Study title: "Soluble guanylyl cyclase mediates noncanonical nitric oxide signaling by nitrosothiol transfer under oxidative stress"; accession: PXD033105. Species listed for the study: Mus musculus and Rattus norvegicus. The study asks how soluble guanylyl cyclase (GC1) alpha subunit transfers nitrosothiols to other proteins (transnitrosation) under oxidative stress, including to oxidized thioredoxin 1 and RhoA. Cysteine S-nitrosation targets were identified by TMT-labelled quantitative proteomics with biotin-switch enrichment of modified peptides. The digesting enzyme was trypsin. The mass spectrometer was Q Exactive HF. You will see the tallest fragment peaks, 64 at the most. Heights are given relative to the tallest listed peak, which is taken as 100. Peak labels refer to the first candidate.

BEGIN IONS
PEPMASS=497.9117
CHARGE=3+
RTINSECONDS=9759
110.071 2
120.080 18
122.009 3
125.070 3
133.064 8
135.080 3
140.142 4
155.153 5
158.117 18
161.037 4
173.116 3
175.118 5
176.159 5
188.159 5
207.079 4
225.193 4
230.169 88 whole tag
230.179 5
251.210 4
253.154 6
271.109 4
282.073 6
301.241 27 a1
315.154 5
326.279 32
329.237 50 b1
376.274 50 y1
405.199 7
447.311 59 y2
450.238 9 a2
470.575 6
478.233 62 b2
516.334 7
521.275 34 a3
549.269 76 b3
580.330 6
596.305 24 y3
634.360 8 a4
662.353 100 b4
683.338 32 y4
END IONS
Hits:
1. [TMT6plex]-VC[Methylthio]ALM[Oxidation]SC[Methylthio]AK[TMT6plex], near certain
Modifications: a TMT 6/10/11-plex tag on the N-terminus, methylthio (MMTS) blocking on C2, oxidation on M5, methylthio (MMTS) blocking on C7 and a TMT 6/10/11-plex tag on K9
Molecular formula: C55[13C]8H112N12[15N]2O16S5
Calculated mass: 1490.7193 Da
Precursor mass error: -4.1 ppm